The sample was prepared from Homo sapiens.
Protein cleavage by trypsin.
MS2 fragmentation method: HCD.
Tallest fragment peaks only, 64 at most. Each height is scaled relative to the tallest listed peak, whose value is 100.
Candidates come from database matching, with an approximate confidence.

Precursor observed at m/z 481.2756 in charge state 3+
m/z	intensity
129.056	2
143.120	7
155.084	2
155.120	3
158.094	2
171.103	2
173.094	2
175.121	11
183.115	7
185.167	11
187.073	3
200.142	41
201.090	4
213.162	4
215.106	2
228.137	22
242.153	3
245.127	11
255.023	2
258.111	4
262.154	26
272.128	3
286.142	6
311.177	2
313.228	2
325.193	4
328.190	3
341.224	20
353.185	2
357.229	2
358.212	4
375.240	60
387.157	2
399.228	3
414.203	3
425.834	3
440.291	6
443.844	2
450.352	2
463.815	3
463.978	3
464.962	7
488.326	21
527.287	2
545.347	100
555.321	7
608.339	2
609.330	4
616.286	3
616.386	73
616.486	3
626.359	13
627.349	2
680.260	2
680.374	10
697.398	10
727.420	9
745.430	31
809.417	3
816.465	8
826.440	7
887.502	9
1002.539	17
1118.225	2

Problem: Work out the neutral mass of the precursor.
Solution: 1440.805 Da, found by subtracting 1.00728 from the m/z and multiplying the difference by 3.

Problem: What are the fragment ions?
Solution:
175.121: y1 +R
262.154: y2 +S
375.240: y3 +L
488.326: y4 +L
545.347: y5 +G
616.386: y6 +A
745.430: y7 +E
816.465: y8 +A
887.502: y9 +A
1002.539: y10 +D
228.137: b2 +NL
341.224: b3 +L
440.291: b4 +V
555.321: b5 +D
626.359: b6 +A
697.398: b7 +A
826.440: b8 +E
158.094: y1-NH3
245.127: y2-NH3
357.229: y3-H2O
358.212: y3-NH3
727.420: y7-H2O
609.330: b6-NH3
680.374: b7-NH3
809.417: b8-NH3
200.142: a2
313.228: a3
173.094: internal-AE-CO
185.167: internal-LV-CO
187.073: internal-DA
201.090: internal-AE
213.162: internal-LV
215.106: internal-VD
242.153: internal-AGL
258.111: internal-DAA
272.128: internal-AAE
286.142: internal-VDA
328.190: internal-LVD
387.157: internal-DAAE
399.228: internal-LVDA

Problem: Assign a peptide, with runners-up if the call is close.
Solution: NLLVDAAEAGLLSR, 99%